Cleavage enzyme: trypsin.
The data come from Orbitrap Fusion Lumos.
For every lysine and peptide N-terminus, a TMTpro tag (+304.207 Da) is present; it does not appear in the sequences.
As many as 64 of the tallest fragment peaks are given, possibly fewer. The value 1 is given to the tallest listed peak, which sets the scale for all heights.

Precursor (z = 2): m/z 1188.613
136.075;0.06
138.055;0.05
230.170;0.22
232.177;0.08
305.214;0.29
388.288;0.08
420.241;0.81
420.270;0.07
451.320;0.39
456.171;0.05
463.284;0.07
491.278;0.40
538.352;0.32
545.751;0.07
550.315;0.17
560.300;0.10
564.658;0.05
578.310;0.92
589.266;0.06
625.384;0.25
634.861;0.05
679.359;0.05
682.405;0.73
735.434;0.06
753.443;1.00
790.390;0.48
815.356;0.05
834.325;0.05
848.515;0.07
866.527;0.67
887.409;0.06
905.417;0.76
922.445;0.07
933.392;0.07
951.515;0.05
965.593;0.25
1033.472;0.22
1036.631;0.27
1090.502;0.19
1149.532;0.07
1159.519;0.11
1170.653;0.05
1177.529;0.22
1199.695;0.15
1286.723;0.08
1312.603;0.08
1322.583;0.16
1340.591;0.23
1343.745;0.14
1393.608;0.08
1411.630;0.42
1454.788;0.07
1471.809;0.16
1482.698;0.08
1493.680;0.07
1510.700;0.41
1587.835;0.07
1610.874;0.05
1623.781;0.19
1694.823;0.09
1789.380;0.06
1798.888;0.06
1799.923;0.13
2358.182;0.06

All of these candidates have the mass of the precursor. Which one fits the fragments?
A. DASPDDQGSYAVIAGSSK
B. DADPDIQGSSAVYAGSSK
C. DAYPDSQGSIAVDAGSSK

A fits best. Matched fragment ions of the b and y series: 25 for A, 9 for B and 9 for C.

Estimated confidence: 99%
Ions assigned: 753.443: y5, 578.310: b3, 420.241: b1, 905.417: b6, 682.405: y4, 866.527: y6, 790.390: b5, 1411.630: b11, 1510.700: b12, 491.278: b2, 451.320: y1, 538.352: y2, 305.214: intact tag, 1036.631: y8, 625.384: y3, 965.593: y7, 1340.591: b10, 1033.472: b7, 1177.529: b9, 1090.502: b8, 1623.781: b13, 550.315: a3, 1471.809: y12, 1322.583: b10-18, 1199.695: y9, 1343.745: y11, 1159.519: b9-18, 560.300: b3-18, 1694.823: b14, 1482.698: a12, 1393.608: b11-18, 1286.723: y10, 1312.603: a10, 463.284: a2, 1493.680: b12-17, 848.515: y6-18, 1454.788: y12-17, 1149.532: a9, 887.409: b6-18, 136.075: Y immonium, 735.434: y5-18, 456.171: int. PDDQ, 634.861: y10-18^2+